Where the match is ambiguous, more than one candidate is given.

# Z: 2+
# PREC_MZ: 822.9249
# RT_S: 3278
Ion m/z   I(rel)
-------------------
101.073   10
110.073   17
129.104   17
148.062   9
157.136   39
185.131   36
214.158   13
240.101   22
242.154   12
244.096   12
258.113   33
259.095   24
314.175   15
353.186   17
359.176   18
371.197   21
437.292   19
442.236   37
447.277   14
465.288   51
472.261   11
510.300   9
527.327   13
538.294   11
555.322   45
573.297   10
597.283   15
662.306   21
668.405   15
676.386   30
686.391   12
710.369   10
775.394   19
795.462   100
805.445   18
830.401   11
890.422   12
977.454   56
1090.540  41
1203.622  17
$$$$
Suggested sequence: AIEQLISDLKEQEE, 90%
Calculated monoisotopic mass: 1643.8254 Da
Explained intensity: 59%
Backbone bonds with an ion: 9 of 13
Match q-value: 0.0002
Source protein: UDP-N-acetylmuramoylalanine--D-glutamate ligase (murD, A0AAW9K2X2)
Position in protein: 447-460
Protein's organism: Carnobacterium maltaromaticum
Order not fixed by the main ion series: A1-I2, K10-E13
Annotation: 977.454 -> y8+; 555.322 -> b5+; 1090.540 -> y9+; 157.136 -> a2+; 442.236 -> b4+; 185.131 -> b2+; 258.113 -> int EQ; 259.095 -> y2-H2O+; 240.101 -> int EQ-H2O; 371.197 -> int IEQ; 662.306 -> y5+; 775.394 -> y6+; 353.186 -> int IEQ-H2O; 1203.622 -> y10+; 668.405 -> b6+; 314.175 -> b3+; 214.158 -> int QL-CO; 527.327 -> a5+; 890.422 -> y7+; 242.154 -> int QL; 538.294 -> b5-NH3+; 101.073 -> immonium Q; 148.062 -> y1+

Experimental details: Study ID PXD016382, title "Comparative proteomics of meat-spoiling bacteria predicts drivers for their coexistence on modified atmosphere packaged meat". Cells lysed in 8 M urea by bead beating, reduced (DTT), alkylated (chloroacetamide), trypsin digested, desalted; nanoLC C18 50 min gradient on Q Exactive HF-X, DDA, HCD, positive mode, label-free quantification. The sample: material: bacterial cells; medium: meat simulation medium; time: exponential growth phase. Protease for the digest: trypsin. Run on Q Exactive HF-X, fragmented with HCD.